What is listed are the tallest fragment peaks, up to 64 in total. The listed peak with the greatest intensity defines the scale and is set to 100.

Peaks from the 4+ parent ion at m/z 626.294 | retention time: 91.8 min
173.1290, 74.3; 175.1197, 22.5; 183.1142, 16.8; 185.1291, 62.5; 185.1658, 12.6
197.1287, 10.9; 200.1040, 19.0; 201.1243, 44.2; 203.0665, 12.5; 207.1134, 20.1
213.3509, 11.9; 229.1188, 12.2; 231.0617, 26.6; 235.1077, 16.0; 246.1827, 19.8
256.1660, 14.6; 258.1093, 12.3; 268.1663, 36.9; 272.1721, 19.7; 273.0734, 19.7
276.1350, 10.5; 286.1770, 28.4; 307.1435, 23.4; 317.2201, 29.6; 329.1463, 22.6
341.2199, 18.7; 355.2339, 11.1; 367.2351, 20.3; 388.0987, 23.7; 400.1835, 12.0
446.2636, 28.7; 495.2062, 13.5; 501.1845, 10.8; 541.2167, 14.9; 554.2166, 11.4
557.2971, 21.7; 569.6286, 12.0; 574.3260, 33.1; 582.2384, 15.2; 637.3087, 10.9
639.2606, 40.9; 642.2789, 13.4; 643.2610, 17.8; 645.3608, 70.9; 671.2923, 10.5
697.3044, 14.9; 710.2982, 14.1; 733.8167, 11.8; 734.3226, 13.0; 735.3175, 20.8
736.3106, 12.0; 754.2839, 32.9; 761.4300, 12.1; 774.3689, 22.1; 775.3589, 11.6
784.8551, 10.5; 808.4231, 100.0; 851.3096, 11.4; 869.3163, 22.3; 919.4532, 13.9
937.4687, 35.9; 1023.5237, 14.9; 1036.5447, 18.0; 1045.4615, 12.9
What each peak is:
y2 +VK	246.18
y3 +A	317.22
y4 +E	446.26
y5 +Q	574.33
y6 +A	645.36
y7 +Y	808.42
y8 +E	937.47
y9 +V	1036.54
b2 +AI	185.13
b3 +T	286.18
b13^2	733.82
y5-NH3	557.30
y8-H2O	919.45
b3-H2O	268.17
b4-H2O	367.24
internal AQE	329.15
internal AQEA	400.18
b13^2 iso1	734.32
Potential peptides:
  AITVFSPDGHLFQVEYAQEAVK + an iron(III) ion in place of three protons (+52.911 Da) (site open), low, 40%
Precursor neutral mass: 2501.147 Da

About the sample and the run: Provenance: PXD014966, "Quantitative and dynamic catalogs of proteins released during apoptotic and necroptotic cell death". Derived from Homo sapiens. Experimental condition: time: 7 h; method: label-free. Proteins were proteolysed with trypsin. The technique used to fragment the peptides was HCD.